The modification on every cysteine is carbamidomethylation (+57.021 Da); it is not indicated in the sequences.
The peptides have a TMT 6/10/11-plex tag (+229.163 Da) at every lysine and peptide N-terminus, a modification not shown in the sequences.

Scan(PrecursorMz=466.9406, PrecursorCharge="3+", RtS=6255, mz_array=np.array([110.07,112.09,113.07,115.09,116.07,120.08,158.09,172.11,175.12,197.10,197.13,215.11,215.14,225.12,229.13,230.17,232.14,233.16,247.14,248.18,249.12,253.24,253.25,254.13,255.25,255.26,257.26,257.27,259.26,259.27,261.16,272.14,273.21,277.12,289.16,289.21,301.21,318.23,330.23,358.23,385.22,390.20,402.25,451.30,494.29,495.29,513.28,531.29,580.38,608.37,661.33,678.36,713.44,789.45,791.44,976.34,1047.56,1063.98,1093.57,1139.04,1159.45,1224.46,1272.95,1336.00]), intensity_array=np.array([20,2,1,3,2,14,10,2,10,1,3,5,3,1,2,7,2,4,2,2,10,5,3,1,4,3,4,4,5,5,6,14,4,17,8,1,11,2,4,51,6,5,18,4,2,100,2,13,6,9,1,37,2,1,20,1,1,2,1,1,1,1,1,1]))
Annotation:
y1 +R: 175.12
y2 +G: 232.14
y3 +G: 289.16
y4 +I: 402.25
y5 +E: 531.29
y6 +F: 678.36
y7 +I: 791.44
b1 +A: 301.21
b2 +G: 358.23
b3 +H: 495.29
b4 +I: 608.37
y1-17: 158.09
y2-17: 215.11
y3-17: 272.14
y4-17: 385.22
y5-18: 513.28
y6-17: 661.33
a1: 273.21
a2: 330.23
a4: 580.38
internal-IF-28: 233.16
internal-FE-28: 249.12
internal-IF: 261.16
internal-FE: 277.12
internal-IFE: 390.20
Imm-H: 110.07
Imm-R-17: 112.09
Imm-F: 120.08
whole tag: 230.17
Shortlist: {"AGHIIFEIGGR": 0.99}
PTMs: only the fixed ones
Chemical formula: C61[13C]4H104N17[15N]O16
Mass error: +1.2 ppm
Explained intensity: 84%
Bonds covered: 10 of 10
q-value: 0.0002
Measured neutral mass: 1397.800 Da

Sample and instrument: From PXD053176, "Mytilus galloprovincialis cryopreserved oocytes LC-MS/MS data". Species: Mytilus galloprovincialis. Conditions of this sample: material: oocytes; multiplexed conditions: seawater control, DMSO 1.5 M, ethylene glycol 1.5 M, each cryoprotectant with flash freezing or monitored slow freezing; fraction: 6. Digestion was done with trypsin. MS instrument: LTQ Orbitrap Elite.